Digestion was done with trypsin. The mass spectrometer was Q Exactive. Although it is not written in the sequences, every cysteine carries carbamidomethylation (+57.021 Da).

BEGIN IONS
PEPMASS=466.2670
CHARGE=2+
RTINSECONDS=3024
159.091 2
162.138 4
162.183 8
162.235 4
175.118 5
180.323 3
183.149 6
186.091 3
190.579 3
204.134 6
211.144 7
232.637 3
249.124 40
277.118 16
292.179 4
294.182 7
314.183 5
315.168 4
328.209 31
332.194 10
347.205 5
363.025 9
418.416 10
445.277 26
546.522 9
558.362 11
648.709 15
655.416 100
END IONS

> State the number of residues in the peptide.
8 residues long.

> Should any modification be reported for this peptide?
No modification to report.

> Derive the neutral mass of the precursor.
930.519 Da, found by subtracting 1.00728 from the m/z and multiplying the difference by 2.

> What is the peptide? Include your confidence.
FEPILQGK, probability 0.99

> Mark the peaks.
204.134 is y2 | 332.194 is y3 | 445.277 is y4 | 558.362 is y5 | 655.416 is y6 | 328.209 is y6^2 | 277.118 is b2 | 314.183 is y3-18 | 315.168 is y3-17 | 249.124 is a2 | 183.149 is internal PI-28 | 211.144 is internal PI

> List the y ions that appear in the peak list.
y2, y3, y4, y5 and y6.

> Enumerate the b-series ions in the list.
b2.

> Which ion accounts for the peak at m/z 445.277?
The ion observed at m/z 445.277 is y4. It represents the last 4 residues (LQGK), charge 1+.

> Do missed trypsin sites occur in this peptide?
Missed sites: 0.